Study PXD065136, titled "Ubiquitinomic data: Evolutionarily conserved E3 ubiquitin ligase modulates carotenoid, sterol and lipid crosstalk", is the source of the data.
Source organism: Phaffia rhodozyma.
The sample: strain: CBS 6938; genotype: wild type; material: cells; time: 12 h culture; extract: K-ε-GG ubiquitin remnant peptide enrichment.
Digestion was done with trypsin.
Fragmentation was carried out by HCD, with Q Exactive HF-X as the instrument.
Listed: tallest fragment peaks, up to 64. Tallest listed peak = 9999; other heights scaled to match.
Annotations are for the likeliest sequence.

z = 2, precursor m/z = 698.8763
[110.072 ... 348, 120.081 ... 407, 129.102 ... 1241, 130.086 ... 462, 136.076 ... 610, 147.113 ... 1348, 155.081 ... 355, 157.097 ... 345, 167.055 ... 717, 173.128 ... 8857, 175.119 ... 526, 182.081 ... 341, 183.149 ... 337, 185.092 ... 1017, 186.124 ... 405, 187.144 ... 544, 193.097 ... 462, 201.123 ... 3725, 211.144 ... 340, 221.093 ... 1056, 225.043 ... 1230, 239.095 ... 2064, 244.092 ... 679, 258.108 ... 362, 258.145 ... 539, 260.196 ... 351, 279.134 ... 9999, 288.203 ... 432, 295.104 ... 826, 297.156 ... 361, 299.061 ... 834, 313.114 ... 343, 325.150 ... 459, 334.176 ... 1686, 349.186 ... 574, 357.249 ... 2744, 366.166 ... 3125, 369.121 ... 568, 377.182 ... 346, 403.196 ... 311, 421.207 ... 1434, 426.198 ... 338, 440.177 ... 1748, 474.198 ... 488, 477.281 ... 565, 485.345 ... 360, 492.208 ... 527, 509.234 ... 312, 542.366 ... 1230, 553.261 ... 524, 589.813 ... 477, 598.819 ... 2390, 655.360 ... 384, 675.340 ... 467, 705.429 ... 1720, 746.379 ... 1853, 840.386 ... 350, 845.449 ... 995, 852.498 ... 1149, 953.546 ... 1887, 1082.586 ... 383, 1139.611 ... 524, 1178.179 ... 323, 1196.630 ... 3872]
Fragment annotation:
mz,ion
147.11,y1
260.20,y2
357.25,y3
485.35,y4
542.37,y5
705.43,y6
852.50,y7
953.55,y8
477.28,y8 2+
1082.59,y9
1139.61,y10
1196.63,y11
598.82,y11 2+
655.36,y12 2+
201.12,b2
258.15,b3
129.10,y1-H2O
130.09,y1-NH3
589.81,y11-H2O 2+
297.16,b4-H2O
426.20,b5-H2O
173.13,a2
183.15,PL-CO internal
186.12,GK internal
193.10,YG-CO internal
211.14,PL internal
221.09,YG internal
244.09,GGE internal
349.19,YGK internal
120.08,F immonium
136.08,Y immonium
Matches:
1. SLGGETFYGKPLK (prob. 0.99)
Modified residues: none
Bond coverage: 12 of 12
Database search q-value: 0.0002
Source protein: Spliceosomal protein snRNP-U1A/U2B (A0A0F7SHU6)
Residues: 67-79